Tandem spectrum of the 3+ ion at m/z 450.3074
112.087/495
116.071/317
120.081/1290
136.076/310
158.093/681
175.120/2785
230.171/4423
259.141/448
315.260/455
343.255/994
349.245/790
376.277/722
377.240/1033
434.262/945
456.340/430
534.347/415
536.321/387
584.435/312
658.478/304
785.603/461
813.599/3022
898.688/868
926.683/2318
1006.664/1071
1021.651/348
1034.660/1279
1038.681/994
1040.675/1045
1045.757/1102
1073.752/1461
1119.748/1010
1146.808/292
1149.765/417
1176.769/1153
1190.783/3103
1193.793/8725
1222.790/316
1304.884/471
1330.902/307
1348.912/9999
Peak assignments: y1 = 175.120, y4 = 536.321, y6 = 1006.664, b1 = 343.255, b2 = 456.340, b3 = 813.599, b4 = 926.683, b5 = 1073.752, y1-NH3 = 158.093, y2-NH3 = 259.141, a1 = 315.260, a3 = 785.603, a4 = 898.688, a5 = 1045.757, parent = 1348.912, internal LK[TMT6plex]L = 584.435, R-NH3 immonium = 112.087, F immonium = 120.081, whole tag = 230.171
Best hit: [TMT6plex]-LLK[TMT6plex]LFTR (confidence 0.99)
PTMs: a TMT 6/10/11-plex tag on the N-terminus and a TMT 6/10/11-plex tag on K3
Calculated monoisotopic mass: 1347.9008 Da
Matched intensity: 58%
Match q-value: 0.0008
Protein: Double-strand-break repair protein rad21 homolog (RAD21, O60216)
Protein positions: 385-391
Species: Homo sapiens
Order not fixed by the main ion series: none

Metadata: organism=Homo sapiens. Recorded for this sample: strain: iPSC line with NKX2-1 GFP and SFTPC tdTomato reporters; material: iPSC-derived alveolar epithelial type 2 cells; genotype: doxycycline-inducible KRAS G12D in AAVS1; extract: whole proteome; tmt mix: doxycycline vs vehicle. Proteolysis: trypsin. Mass spectrometer used: Q Exactive HF-X. Charge deconvolution was applied to those fragments whose charge was readable.